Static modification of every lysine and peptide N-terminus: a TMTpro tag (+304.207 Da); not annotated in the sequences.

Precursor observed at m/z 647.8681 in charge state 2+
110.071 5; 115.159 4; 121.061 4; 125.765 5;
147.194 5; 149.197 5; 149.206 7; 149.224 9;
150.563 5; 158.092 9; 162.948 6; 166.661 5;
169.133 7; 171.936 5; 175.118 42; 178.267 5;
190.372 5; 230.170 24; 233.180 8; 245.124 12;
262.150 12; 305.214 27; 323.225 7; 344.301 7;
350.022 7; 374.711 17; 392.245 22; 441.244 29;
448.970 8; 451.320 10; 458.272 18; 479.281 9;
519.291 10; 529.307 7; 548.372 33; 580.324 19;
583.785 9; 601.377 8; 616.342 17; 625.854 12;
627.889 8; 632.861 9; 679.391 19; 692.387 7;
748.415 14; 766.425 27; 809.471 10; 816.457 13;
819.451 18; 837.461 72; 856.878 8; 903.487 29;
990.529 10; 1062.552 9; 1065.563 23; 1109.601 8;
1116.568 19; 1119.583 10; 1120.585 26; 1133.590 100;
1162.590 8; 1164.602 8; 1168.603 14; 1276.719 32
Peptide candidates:
1. SSTVSAPVSR (confidence 99%)
Formula: C48[13C]7H96N14[15N]2O19
Theoretical neutral mass: 1293.7213 Da
Matched intensity: 44%
From protein: Unconventional myosin-XVIIIa (Myo18a, A0A4Y5WWJ7)
Location: 2085-2094
Species: Mus musculus
Residues the ladder does not order: P7-V8
Annotated peaks:
| m/z | ion |
|---|---|
| 158.09 | y1-NH3 |
| 175.12 | y1 |
| 245.12 | y2-NH3 |
| 262.15 | y2 |
| 305.21 | tag ion |
| 392.25 | b1 |
| 441.24 | y4-NH3 |
| 458.27 | y4 |
| 479.28 | b2 |
| 529.31 | y5 |
| 580.32 | b3 |
| 616.34 | y6 |
| 679.39 | b4 |
| 748.42 | b5-H2O |
| 766.43 | b5 |
| 809.47 | a6 |
| 816.46 | y8 |
| 819.45 | b6-H2O |
| 837.46 | b6 |
| 903.49 | y9 |

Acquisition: Organism of origin: Mus musculus. Sample details: strain: C57BL/6J; genotype: wild type; mixed in run: ages 6, 15, 24 and 30 months. Digest: trypsin. The instrument in this experiment was Orbitrap Fusion Lumos.